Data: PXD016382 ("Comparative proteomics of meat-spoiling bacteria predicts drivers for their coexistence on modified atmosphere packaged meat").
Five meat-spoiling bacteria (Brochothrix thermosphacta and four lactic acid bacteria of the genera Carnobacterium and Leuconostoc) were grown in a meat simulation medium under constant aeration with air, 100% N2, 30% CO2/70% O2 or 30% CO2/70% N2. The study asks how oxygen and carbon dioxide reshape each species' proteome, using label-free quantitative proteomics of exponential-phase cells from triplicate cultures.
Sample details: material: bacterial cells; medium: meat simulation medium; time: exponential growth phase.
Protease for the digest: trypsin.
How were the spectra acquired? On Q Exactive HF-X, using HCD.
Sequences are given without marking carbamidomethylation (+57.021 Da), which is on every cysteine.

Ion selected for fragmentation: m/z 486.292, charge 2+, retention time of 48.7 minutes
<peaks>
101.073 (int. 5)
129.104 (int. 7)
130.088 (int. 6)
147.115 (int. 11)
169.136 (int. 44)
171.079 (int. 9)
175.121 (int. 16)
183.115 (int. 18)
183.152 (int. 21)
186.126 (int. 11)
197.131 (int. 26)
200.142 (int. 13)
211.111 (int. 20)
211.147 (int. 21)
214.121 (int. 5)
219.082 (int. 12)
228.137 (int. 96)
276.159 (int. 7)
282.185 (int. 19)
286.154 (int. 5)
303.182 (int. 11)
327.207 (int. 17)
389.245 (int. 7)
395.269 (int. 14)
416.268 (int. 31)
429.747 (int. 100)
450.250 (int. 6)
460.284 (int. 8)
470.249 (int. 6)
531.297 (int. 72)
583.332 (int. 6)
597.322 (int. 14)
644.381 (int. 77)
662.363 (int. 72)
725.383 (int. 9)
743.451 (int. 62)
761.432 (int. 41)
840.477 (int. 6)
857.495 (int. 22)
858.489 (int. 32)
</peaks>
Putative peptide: LPVMAALEK
Confidence: 99%
Elemental formula: C44H78N10O12S
Theoretical neutral mass: 970.5521 Da
Bond coverage: 7 of 8
Measured neutral mass: 970.569 Da
What each peak is:
mz,ion
147.115,y1+
276.159,y2+
389.245,y3+
460.284,y4+
662.363,y6+
761.432,y7+
858.489,y8+
429.747,y8++
211.147,b2+
583.332,b6+
129.104,y1-H2O+
130.088,y1-NH3+
840.477,y8-H2O+
183.152,a2+
470.249,internal PVMAA
Probably mixed in: LNVLDLQR (2+), giving y1+ 175.121, b2+ 228.137, y2+ 303.182, b3+ 327.207, y3+ 416.268, y4+ 531.297, y5+ 644.381, y6+ 743.451, y7+ 857.495